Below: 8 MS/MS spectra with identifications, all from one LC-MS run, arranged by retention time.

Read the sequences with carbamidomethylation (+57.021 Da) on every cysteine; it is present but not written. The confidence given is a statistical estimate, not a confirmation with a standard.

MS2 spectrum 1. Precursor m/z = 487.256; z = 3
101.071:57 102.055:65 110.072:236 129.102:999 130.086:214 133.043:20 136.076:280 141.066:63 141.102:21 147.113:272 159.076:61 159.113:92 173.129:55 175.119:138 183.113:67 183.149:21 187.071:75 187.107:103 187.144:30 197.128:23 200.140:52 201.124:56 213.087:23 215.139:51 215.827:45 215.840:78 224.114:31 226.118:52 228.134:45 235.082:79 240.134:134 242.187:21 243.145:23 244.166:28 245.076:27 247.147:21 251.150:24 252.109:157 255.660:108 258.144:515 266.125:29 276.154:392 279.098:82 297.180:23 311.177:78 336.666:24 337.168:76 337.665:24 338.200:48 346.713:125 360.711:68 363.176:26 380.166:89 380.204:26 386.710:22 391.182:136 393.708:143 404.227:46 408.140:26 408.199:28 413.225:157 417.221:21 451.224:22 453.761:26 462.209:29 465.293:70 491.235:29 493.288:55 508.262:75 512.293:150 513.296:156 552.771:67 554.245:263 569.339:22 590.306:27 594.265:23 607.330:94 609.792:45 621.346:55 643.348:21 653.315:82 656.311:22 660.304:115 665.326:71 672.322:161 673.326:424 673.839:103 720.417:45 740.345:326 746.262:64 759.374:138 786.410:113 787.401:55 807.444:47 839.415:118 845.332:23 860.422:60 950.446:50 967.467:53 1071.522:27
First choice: IKNHQVSVYDEK
ID confidence: very strong
Could also be: none
Peak labels: {"101.071": "Imm-Q", "102.055": "Imm-E", "110.072": "Imm-H", "129.102": "y1-H2O+", "130.086": "y1-NH3+", "136.076": "Imm-Y", "147.113": "y1+", "242.187": "b2+", "247.147": "b4++", "258.144": "y2-H2O+", "276.154": "y2+", "311.177": "b5++", "360.711": "b6++", "380.166": "internal-NHQ", "380.204": "internal-KNH", "391.182": "y3+", "404.227": "b7++", "408.140": "internal-YDE", "453.761": "b8++", "465.293": "a4+", "493.288": "b4+", "508.262": "internal-KNHQ", "552.771": "y9++", "554.245": "y4+", "609.792": "y10++", "621.346": "b5+", "653.315": "y5+", "665.326": "y11-NH3++", "673.839": "y11++", "720.417": "b6+", "740.345": "y6+", "807.444": "b7+", "839.415": "y7+", "950.446": "y8-NH3+", "967.467": "y8+"}

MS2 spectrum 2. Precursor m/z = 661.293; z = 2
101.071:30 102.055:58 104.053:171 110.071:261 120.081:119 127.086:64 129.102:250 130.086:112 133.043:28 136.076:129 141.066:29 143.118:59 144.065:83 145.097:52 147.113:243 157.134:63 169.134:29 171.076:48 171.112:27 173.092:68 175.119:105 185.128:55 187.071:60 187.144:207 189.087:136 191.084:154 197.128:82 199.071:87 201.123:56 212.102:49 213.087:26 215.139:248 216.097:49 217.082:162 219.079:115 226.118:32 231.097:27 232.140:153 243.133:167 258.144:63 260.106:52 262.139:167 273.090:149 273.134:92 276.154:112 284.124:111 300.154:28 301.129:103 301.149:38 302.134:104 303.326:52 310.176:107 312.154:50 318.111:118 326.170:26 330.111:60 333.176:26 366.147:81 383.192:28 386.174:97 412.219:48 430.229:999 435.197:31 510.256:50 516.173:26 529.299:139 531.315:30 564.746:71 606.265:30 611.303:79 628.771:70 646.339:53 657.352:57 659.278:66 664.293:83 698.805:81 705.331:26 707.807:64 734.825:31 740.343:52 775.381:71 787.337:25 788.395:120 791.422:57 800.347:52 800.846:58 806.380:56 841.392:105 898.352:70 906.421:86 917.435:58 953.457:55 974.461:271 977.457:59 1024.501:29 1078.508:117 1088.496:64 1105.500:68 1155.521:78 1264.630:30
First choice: DTMGEMQVPADK
ID confidence: very strong
Could also be: none
Peak labels: {"101.071": "Imm-Q", "102.055": "Imm-E", "104.053": "Imm-M", "129.102": "y1-H2O+", "130.086": "y1-NH3+", "147.113": "y1+", "189.087": "a2+", "199.071": "b2-H2O+", "217.082": "b2+", "262.139": "y2+", "284.124": "internal-PAD", "318.111": "internal-MGE", "330.111": "b3-H2O+", "333.176": "y3+", "383.192": "internal-VPAD", "412.219": "y4-H2O+", "430.229": "y4+", "516.173": "b5-H2O+", "529.299": "y5+", "657.352": "y6+", "788.395": "y7+", "917.435": "y8+", "974.461": "y9+", "1105.500": "y10+"}

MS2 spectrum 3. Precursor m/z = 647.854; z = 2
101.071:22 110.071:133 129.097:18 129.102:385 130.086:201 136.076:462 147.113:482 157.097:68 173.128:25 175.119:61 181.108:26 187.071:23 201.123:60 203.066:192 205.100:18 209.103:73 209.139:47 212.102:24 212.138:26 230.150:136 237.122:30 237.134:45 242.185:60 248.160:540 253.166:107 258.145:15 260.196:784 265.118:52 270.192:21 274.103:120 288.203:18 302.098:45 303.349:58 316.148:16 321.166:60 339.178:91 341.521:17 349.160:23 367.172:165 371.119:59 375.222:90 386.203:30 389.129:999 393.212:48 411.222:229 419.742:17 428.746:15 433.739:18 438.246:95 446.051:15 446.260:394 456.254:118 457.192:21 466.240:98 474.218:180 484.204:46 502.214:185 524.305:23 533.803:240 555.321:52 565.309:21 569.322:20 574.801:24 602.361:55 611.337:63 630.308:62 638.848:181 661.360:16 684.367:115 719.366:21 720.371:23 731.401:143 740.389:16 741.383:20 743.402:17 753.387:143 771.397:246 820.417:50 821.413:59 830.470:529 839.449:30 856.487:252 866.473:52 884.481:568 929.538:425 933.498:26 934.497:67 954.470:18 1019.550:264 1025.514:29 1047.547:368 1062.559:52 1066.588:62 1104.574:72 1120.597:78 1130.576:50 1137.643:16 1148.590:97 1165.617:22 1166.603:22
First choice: LRADVESLYTK
ID confidence: very strong
Could also be: none
Peak labels: {"129.102": "y1-H2O+", "130.086": "y1-NH3+", "136.076": "Imm-Y", "147.113": "y1+", "230.150": "y2-H2O+", "248.160": "y2+", "253.166": "b2-NH3+", "270.192": "b2+", "316.148": "internal-VES", "386.203": "b7++", "393.212": "y3-H2O+", "411.222": "y3+", "433.739": "b8-H2O++", "438.246": "b4-H2O+", "456.254": "b4+", "524.305": "y4+", "555.321": "b5+", "574.801": "b10++", "611.337": "y5+", "638.848": "precursor-H2O++", "684.367": "b6+", "740.389": "y6+", "743.402": "a7+", "753.387": "b7-H2O+", "771.397": "b7+", "839.449": "y7+", "856.487": "a8+", "866.473": "b8-H2O+", "884.481": "b8+", "954.470": "y8+", "1019.550": "a9+", "1025.514": "y9+", "1047.547": "b9+", "1120.597": "a10+", "1130.576": "b10-H2O+", "1148.590": "b10+"}

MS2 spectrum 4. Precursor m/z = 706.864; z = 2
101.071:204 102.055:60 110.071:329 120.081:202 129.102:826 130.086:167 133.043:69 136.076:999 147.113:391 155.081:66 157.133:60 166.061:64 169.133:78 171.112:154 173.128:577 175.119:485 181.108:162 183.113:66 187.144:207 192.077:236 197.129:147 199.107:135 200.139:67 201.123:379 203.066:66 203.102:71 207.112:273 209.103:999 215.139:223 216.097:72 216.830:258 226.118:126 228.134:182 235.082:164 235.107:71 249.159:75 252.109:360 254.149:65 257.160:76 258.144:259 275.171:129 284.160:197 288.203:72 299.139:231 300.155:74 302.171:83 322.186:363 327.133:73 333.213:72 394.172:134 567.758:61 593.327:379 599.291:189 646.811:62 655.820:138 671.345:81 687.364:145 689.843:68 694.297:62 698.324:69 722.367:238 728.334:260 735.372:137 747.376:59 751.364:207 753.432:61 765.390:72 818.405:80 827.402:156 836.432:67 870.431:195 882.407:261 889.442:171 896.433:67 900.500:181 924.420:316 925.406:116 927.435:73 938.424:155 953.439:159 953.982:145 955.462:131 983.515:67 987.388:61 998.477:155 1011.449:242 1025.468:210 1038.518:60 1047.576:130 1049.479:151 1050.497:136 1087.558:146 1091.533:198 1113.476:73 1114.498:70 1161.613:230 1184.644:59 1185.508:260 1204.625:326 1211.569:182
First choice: AHLQDSLMEIQK
ID confidence: very strong
Could also be: none
Peak labels: {"101.071": "Imm-Q", "102.055": "Imm-E", "110.071": "Imm-H", "129.102": "y1-H2O+", "130.086": "y1-NH3+", "147.113": "y1+", "181.108": "a2+", "209.103": "b2+", "257.160": "y2-H2O+", "258.144": "y2-NH3+", "275.171": "y2+", "322.186": "b3+", "671.345": "y11++", "747.376": "b7-H2O+", "765.390": "b7+", "896.433": "b8+", "1025.468": "b9+", "1091.533": "y9+", "1204.625": "y10+"}

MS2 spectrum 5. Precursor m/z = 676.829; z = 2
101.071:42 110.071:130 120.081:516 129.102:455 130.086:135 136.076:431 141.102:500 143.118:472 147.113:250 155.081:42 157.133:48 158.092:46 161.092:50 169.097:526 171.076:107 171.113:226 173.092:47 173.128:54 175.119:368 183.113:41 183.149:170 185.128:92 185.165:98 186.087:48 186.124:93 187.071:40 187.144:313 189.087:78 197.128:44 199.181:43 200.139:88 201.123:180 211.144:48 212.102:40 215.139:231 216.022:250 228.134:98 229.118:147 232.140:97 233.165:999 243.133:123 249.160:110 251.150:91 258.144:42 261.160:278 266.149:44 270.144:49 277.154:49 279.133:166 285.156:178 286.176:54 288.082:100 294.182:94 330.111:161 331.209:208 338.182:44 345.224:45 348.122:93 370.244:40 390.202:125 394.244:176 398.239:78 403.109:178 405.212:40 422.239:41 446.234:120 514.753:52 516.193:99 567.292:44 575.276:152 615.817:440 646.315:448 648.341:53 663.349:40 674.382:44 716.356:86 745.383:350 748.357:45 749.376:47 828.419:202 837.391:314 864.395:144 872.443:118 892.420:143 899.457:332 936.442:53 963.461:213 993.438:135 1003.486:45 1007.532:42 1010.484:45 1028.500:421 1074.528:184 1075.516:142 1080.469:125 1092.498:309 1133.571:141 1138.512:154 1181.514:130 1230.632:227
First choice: FIEAM[Oxidation]VAEDVGR
ID confidence: very strong
Could also be: none
Peak labels: {"120.081": "Imm-F", "158.092": "y1-NH3+", "175.119": "y1+", "232.140": "y2+", "233.165": "a2+", "261.160": "b2+", "330.111": "internal-EAM[Oxidation]-H2O", "331.209": "y3+", "348.122": "internal-EAM[Oxidation]", "390.202": "b3+", "446.234": "y4+", "575.276": "y5+", "646.315": "y6+", "745.383": "y7+", "828.419": "y8-CH4SO+", "892.420": "y8+", "899.457": "y9-CH4SO+", "963.461": "y9+", "1028.500": "y10-CH4SO+", "1092.498": "y10+"}

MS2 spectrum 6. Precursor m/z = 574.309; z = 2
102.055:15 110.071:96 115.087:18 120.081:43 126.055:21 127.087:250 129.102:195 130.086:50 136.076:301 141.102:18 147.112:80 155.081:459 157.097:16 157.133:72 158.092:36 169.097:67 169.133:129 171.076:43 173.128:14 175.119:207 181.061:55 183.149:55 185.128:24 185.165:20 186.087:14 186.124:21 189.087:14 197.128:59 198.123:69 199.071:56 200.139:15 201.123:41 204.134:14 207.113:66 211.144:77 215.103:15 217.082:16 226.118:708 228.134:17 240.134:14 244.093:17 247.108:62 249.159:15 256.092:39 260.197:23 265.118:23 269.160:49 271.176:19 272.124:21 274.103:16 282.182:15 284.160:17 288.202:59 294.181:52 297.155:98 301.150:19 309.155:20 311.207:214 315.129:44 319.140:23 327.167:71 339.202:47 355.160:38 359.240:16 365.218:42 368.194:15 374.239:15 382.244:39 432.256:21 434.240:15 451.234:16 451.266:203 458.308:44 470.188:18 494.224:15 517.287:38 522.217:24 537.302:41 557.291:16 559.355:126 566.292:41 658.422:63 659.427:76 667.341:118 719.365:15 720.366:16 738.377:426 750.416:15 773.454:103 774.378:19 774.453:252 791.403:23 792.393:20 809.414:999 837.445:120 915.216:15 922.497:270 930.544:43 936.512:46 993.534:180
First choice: GPAIAATDYIR
ID confidence: very strong
Could also be: none
Peak labels: {"127.087": "a2+", "136.076": "Imm-Y", "141.102": "internal-PA-CO", "155.081": "b2+", "157.133": "internal-AI-CO", "158.092": "y1-NH3+", "169.097": "internal-PA", "175.119": "y1+", "185.128": "internal-AI", "189.087": "internal-TD-CO", "198.123": "a3+", "199.071": "internal-TD-H2O", "217.082": "internal-TD", "226.118": "b3+", "271.176": "y2-NH3+", "282.182": "internal-PAI", "288.202": "y2+", "311.207": "a4+", "339.202": "b4+", "434.240": "y3-NH3+", "451.266": "y3+", "566.292": "y4+", "667.341": "y5+", "720.366": "y6-H2O+", "738.377": "y6+", "791.403": "y7-H2O+", "792.393": "y7-NH3+", "809.414": "y7+", "922.497": "y8+", "993.534": "y9+"}

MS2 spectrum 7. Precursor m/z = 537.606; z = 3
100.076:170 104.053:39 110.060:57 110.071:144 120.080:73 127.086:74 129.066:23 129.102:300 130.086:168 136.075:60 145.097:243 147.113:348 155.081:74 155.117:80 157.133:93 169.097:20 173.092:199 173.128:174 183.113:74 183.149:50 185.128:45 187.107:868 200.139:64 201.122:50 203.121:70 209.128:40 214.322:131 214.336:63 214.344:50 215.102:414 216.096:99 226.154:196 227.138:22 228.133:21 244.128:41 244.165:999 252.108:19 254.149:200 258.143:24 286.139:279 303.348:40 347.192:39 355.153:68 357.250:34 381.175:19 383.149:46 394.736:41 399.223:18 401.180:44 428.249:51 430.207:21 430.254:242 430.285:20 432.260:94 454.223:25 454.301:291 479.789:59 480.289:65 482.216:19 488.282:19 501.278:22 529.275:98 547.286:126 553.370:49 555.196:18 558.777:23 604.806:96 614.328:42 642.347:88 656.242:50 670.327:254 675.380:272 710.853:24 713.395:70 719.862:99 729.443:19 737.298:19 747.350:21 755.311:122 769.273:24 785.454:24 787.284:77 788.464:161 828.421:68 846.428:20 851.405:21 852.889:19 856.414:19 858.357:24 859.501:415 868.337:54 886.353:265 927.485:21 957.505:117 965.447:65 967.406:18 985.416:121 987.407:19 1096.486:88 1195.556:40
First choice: ATVMGGHGDTMVPLPK
ID confidence: very strong
Could also be: none
Peak labels: {"104.053": "Imm-M", "110.071": "Imm-H", "129.102": "y1-H2O+", "130.086": "y1-NH3+", "145.097": "a2+", "147.113": "y1+", "155.081": "b2-H2O+", "173.092": "b2+", "226.154": "y2-H2O+", "227.138": "y2-NH3+", "244.165": "y2+", "252.108": "internal-GGH", "254.149": "b3-H2O+", "357.250": "y3+", "383.149": "internal-MGGH", "454.301": "y4+", "553.370": "y5+", "604.806": "y12++", "670.327": "y13++", "710.853": "y14-H2O++", "719.862": "y14++", "785.454": "y7+", "957.505": "y9+"}

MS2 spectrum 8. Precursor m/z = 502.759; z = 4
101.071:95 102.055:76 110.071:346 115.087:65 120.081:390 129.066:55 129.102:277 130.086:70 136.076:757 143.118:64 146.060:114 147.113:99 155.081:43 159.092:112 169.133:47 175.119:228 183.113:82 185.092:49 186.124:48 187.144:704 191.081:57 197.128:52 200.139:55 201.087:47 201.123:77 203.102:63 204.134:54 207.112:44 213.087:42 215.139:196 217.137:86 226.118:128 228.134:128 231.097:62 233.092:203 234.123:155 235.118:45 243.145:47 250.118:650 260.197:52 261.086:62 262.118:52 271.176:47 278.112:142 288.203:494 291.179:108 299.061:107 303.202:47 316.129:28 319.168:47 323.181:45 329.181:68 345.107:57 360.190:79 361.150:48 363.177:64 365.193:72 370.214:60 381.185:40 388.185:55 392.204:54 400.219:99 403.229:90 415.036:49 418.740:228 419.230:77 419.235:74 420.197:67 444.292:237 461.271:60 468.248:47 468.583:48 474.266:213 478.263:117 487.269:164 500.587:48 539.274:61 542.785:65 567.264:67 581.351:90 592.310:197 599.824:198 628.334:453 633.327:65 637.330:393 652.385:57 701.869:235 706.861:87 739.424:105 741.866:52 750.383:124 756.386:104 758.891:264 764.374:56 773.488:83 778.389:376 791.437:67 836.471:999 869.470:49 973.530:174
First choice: NYTLNFGPQHPSAHGVLR
ID confidence: very strong
Could also be: none
Peak labels: {"101.071": "Imm-Q", "110.071": "Imm-H", "120.081": "Imm-F", "136.076": "Imm-Y", "155.081": "internal-GP", "175.119": "y1+", "185.092": "internal-PS", "187.144": "internal-TL-CO", "197.128": "internal-TL-H2O", "200.139": "internal-LN-CO", "215.139": "internal-TL", "226.118": "internal-PQ", "228.134": "internal-LN", "234.123": "internal-NF-CO", "235.118": "internal-HP", "250.118": "a2+", "261.086": "b2-NH3+", "262.118": "internal-NF", "271.176": "y2-NH3+", "278.112": "b2+", "288.203": "y2+", "291.179": "y5++", "329.181": "internal-TLN", "361.150": "b3-H2O+", "363.177": "internal-PQH", "365.193": "internal-AHGV", "370.214": "y7++", "400.219": "y11+++", "418.740": "y8++", "419.230": "y12+++", "420.197": "internal-GPQH", "444.292": "y4+", "468.248": "y13+++", "468.583": "y13+++ isotope", "478.263": "y9-H2O++", "487.269": "y9++", "542.785": "y10-NH3++", "581.351": "y5+", "599.824": "y11++", "628.334": "y12++", "652.385": "y6+", "701.869": "y13++", "739.424": "y7+", "750.383": "y14-NH3++", "758.891": "y14++", "836.471": "y8+", "973.530": "y9+"}

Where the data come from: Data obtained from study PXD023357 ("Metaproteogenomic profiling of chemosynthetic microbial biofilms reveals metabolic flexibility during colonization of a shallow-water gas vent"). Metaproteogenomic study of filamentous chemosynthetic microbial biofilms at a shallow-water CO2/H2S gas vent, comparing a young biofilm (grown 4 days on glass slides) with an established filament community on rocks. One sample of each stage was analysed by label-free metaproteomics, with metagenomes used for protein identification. The sample: organism: microbial mat metagenome (Epsilon- and Gammaproteobacteria); material: filamentous microbial biofilm; setting: shallow-water marine gas vent, about 3 m depth; extract: total protein, Laemmli buffer and urea, in-gel trypsin digest; method: label-free nanoLC-MS/MS, C18, Q Exactive HF, data-dependent acquisition. The digestion used trypsin.